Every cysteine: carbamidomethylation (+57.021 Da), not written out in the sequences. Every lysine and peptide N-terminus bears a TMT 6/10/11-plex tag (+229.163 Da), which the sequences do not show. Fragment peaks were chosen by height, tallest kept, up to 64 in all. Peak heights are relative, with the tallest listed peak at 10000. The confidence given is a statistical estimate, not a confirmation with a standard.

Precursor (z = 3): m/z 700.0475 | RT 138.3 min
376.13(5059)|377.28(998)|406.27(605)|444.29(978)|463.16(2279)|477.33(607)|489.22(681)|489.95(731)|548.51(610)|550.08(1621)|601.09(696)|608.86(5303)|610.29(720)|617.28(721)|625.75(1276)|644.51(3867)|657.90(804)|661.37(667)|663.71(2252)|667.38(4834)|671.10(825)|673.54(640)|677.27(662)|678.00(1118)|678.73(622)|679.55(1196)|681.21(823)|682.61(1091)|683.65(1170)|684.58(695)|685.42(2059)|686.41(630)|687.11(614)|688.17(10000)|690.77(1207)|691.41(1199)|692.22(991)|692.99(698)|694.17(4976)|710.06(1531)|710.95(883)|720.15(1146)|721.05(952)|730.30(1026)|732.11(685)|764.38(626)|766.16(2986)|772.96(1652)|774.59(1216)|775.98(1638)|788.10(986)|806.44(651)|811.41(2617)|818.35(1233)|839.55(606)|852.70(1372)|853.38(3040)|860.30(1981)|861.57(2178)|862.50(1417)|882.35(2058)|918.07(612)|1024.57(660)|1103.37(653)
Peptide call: LTPGEVYNLATCSSK
Certainty: secure
Not ruled out: none in contention
PTMs: only the fixed ones; Chemical formula: C86[13C]8H154N20[15N]2O29S; Precursor mass error: +1.2 ppm; Intensity explained: 36%; Protein: Neuronal pentraxin-1 (Nptx1, Q62443); Neutral mass: 2097.121 Da; Stretches of unproven order: L1-T2, P3-N8
Fragment annotation: 376.13 (y1) | 377.28 (y1 13C) | 406.27 (y5++) | 444.29 (b2) | 463.16 (y2) | 489.22 (y7-H2O++) | 550.08 (y3) | 608.86 (b9++) | 644.51 (b10++) | 677.27 (y10-H2O++) | 694.17 (parent-H2O+++) | 710.06 (y4) | 710.95 (y4 13C) | 811.41 (y5) | 818.35 (b13++) | 882.35 (y6) | 1103.37 (b8)

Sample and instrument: Organisms in this study: Homo sapiens and Mus musculus. Sample conditions: material: hippocampus; tmt channels: Ubqln2 knockout and wild type littermates mixed; method: TMT10-plex SPS-MS3, Orbitrap Fusion; fraction: 4. Digestion: trypsin. Fragmentation type: CID. Fragment m/z values are accurate only to about 0.5.